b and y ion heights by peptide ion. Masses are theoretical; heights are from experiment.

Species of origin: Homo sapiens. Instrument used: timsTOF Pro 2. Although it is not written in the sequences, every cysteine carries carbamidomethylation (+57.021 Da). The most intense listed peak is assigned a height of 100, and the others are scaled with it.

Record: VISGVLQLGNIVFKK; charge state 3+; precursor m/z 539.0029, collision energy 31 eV
peak(422.276, 19) = y3
peak(456.282, 75) = b5
peak(521.345, 58) = y4
peak(580.364, 77) = y10²⁺
peak(697.424, 39) = b7
peak(701.924, 100) = y13²⁺
peak(758.466, 43) = y14²⁺
peak(805.493, 72) = y7
peak(918.577, 61) = y8
peak(981.573, 49) = b10
peak(1046.636, 14) = y9
peak(1159.720, 46) = y10

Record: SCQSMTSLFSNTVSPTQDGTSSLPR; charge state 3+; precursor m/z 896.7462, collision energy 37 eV
peak(579.791, 87) = y11²⁺
peak(623.307, 77) = y12²⁺
peak(695.249, 72) = b6
peak(832.416, 78) = y8
peak(960.474, 100) = y9
peak(997.495, 55) = y19²⁺
peak(1061.522, 86) = y10
peak(1129.465, 50) = b10
peak(1158.575, 61) = y11
peak(1245.607, 29) = y12
peak(1344.675, 40) = y13

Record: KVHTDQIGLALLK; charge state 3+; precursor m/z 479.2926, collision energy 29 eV
peak(365.230, 68) = b3
peak(440.238, 70) = b8²⁺
peak(444.318, 47) = y4
peak(536.324, 69) = y10²⁺
peak(557.402, 47) = y5
peak(581.304, 59) = b5
peak(604.854, 46) = y11²⁺
peak(614.424, 78) = y6
peak(709.363, 75) = b6
peak(727.508, 100) = y7
peak(855.566, 54) = y8
peak(1071.641, 25) = y10

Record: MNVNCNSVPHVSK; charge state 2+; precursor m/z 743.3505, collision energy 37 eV
peak(234.145, 90) = y2
peak(246.091, 91) = b2
peak(333.213, 48) = y3
peak(345.159, 40) = b3
peak(459.202, 73) = b4
peak(470.272, 87) = y4
peak(567.325, 100) = y5
peak(619.233, 92) = b5
peak(753.425, 61) = y7
peak(919.376, 59) = b8
peak(1027.499, 80) = y9
peak(1141.542, 51) = y10
peak(1240.610, 38) = y11

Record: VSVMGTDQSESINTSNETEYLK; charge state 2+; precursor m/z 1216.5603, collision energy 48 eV
peak(286.176, 79) = b3
peak(417.217, 68) = b4
peak(423.260, 86) = y3
peak(474.238, 91) = b5
peak(552.303, 68) = y4
peak(653.350, 77) = y5
peak(690.313, 84) = b7
peak(782.393, 78) = y6
peak(818.371, 45) = b8
peak(896.436, 32) = y7
peak(905.403, 100) = b9
peak(1084.516, 54) = y9
peak(1198.559, 72) = y10
peak(1234.562, 67) = b12
peak(1348.605, 52) = b13
peak(1398.675, 61) = y12

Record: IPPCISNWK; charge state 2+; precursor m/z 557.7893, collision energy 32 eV
peak(333.192, 100) = y2
peak(447.235, 55) = y3
peak(468.228, 20) = b4
peak(534.267, 59) = y4
peak(647.351, 60) = y5
peak(807.382, 53) = y6
peak(904.435, 74) = y7
peak(1001.487, 41) = y8

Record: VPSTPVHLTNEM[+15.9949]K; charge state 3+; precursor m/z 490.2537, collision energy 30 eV
peak(376.186, 78) = y6²⁺
peak(385.208, 55) = b4
peak(423.191, 20) = y3
peak(444.716, 79) = y7²⁺
peak(482.261, 100) = b5
peak(537.234, 33) = y4
peak(542.776, 27) = y9²⁺
peak(581.329, 31) = b6
peak(593.300, 90) = y10²⁺
peak(636.816, 63) = y11²⁺
peak(638.281, 49) = y5
peak(685.343, 80) = y12²⁺
peak(718.388, 58) = b7
peak(751.365, 26) = y6
peak(888.424, 34) = y7
peak(987.493, 31) = y8
peak(1084.546, 31) = y9
peak(1185.593, 29) = y10